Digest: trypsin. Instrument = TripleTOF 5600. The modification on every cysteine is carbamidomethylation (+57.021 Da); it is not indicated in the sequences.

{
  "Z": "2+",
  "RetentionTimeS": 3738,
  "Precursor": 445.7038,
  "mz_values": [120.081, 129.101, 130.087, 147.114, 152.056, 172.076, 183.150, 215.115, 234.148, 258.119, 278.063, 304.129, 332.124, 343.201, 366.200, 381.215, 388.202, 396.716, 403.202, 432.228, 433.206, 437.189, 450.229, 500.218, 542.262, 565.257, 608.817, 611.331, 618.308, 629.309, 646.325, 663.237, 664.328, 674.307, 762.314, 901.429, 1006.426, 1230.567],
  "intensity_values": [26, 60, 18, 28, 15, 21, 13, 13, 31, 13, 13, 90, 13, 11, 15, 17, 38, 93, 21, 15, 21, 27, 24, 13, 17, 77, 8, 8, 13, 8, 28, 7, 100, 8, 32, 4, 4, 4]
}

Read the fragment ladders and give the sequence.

Given a precursor m/z of 445.7038 and a charge of 2+, the neutral mass equals 889.393 Da.

y-ion series, C-terminus onward, starting at 19.018 (water plus a proton):
y1 147.114: +128.096 = K
y2 234.148: +87.034 = S
y3 381.215: +147.067 = F
y ion 663.237: +282.022 = a stretch of undetermined residues
y ion 762.314: +99.077 = V
Taking the last y ion from MH+ leaves 128.09 = K

Result: KV[282.022 Da]FSK, incomplete where a mass is shown.

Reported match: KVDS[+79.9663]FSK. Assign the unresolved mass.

282.022 Da is DS[+79.9663], whose residues add up to 282.025.
Total: 889.395 Da calculated, 889.393 Da from the precursor.

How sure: 98%
Fragment assignments: {"y6-H3PO4": 664.33, "prec-H3PO4²⁺": 396.72, "y5-H3PO4": 565.26, "y6": 762.31, "y2": 234.15, "y1": 147.11, "b6-H3PO4": 646.33, "prec-NH3²⁺": 437.19, "F immonium": 120.08, "y4-H3PO4": 450.23, "y1-NH3": 130.09, "y3": 381.22, "y5²⁺": 332.12, "b3": 343.20, "y5": 663.24}